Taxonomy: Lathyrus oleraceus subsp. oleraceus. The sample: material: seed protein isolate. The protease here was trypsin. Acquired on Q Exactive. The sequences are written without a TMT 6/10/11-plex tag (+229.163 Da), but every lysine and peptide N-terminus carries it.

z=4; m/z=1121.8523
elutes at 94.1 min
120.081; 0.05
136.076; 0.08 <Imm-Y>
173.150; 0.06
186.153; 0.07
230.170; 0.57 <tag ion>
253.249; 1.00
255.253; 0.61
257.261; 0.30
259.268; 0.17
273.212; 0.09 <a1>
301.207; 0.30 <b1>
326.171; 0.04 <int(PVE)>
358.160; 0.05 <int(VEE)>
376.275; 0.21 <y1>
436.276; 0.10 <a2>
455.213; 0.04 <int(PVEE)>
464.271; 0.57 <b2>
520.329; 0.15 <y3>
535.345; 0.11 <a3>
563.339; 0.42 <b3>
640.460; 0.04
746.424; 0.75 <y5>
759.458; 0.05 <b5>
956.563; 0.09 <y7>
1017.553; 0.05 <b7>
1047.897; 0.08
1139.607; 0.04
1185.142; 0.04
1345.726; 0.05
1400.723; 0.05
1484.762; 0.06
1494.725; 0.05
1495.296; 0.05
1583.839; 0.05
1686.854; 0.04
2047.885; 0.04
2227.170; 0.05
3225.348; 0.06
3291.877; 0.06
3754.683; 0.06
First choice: AYVPVEEVLDGEEIDRWVEILDEEKNPIPEGSK
Confidence in the match: high
Alternatives: n/a
Calculated monoisotopic mass: 4483.3619 Da
Matched intensity: 54%
Backbone bonds with an ion: 9 of 32
Protein match: Phospholipase D (KIW84_077038, A0A9D5A072)
Protein positions: 109-141
Protein's organism: Pisum sativum
Measured neutral mass: 4483.380 Da
Order not fixed by the main ion series: P4-V5, V8-N26, P27-I28, P29-E30, G31-S32